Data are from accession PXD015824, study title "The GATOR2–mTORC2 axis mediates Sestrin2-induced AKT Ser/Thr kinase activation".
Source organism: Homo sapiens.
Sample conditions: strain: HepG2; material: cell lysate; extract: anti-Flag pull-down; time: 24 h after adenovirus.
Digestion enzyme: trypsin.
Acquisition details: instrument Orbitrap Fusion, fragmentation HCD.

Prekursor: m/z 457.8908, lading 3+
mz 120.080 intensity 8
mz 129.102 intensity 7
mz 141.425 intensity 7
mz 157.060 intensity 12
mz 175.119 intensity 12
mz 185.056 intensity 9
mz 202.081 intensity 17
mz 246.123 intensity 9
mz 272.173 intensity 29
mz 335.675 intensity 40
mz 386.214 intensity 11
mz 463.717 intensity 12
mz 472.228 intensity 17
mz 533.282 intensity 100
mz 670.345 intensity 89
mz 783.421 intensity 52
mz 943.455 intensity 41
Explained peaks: 175.119 y1, 272.173 y2, 386.214 y3, 533.282 y4, 670.345 y5, 335.675 y5(2+), 783.421 y6, 943.455 y7, 472.228 y7(2+), 202.081 b2, 463.717 y7-NH3(2+), 185.056 b2-NH3, 120.080 immonium F
Candidate: SNNLC(+57.02)LHFNPR (prob. 99%)
Modified residues: carbamidomethylation on C5 | Monoisotopic mass: 1370.6514 Da | Error: -0.6 ppm | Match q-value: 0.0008 | Taxon: Homo sapiens | Order not fixed by the main ion series: S1-N2, N3-L4